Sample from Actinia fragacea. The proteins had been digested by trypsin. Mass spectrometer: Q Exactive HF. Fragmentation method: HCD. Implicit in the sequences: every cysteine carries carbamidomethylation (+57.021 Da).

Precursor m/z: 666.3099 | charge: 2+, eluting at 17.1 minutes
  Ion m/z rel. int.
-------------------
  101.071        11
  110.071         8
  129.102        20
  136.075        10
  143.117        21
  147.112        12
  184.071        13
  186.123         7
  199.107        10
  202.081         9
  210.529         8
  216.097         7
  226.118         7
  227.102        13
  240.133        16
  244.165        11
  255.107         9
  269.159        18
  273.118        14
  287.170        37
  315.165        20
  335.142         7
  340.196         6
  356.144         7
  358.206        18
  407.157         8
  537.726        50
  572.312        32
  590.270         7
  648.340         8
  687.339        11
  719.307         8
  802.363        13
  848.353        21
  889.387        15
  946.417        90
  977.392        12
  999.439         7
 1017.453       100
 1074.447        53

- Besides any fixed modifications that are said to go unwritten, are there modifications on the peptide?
  Negative.

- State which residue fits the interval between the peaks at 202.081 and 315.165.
  They sit 113.084 apart, and that matches leucine or isoleucine (L/I) (residue mass 113.084).

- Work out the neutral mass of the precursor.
  1330.605 Da, i.e. (m/z − 1.00728) × 2.

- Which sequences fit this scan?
  GSGIAGSDDTRPQA (confidence 0.99)

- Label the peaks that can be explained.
  imm. Q = 101.07, b3-H2O = 184.07, b3 = 202.08, int AGS = 216.10, int PQ = 226.12, a4 = 287.17, b4 = 315.17, y5 = 572.31, y6 = 687.34, y7 = 802.36, y8 = 889.39, y9 = 946.42, b11-H2O = 999.44, b11 = 1017.45